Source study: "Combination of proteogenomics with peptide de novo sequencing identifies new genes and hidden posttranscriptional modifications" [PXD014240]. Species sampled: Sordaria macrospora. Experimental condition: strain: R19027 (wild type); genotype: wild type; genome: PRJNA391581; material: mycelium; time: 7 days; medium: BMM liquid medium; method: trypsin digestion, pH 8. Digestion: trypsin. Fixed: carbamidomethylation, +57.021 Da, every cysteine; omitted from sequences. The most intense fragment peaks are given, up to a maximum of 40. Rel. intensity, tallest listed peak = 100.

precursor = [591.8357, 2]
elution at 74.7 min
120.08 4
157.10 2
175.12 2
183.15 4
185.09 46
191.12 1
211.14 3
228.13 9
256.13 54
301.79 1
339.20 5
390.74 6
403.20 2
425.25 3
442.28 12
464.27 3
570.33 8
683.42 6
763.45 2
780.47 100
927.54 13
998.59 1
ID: [+42.0106]-AAAFPIQPVAR
Match confidence: near certain, 99%
Mods: acetylation on the N-terminus
Molecular formula: C55H87N15O14
Error: +1.0 ppm
Intensity explained: 99%
Protein match: Decapping nuclease (SMACR_04403, A0A8S8ZPW7)
Protein positions: 2-12
Species: Sordaria macrospora
Peak annotations:
175.12 y1
442.28 y4
570.33 y5
683.42 y6
780.47 y7
390.74 y7++
927.54 y8
464.27 y8++
998.59 y9
185.09 b2
256.13 b3
403.20 b4
425.25 y4-NH3
763.45 y7-NH3
157.10 a2
228.13 a3
183.15 internal-PI-CO
211.14 internal-PI
339.20 internal-PIQ
120.08 Imm-F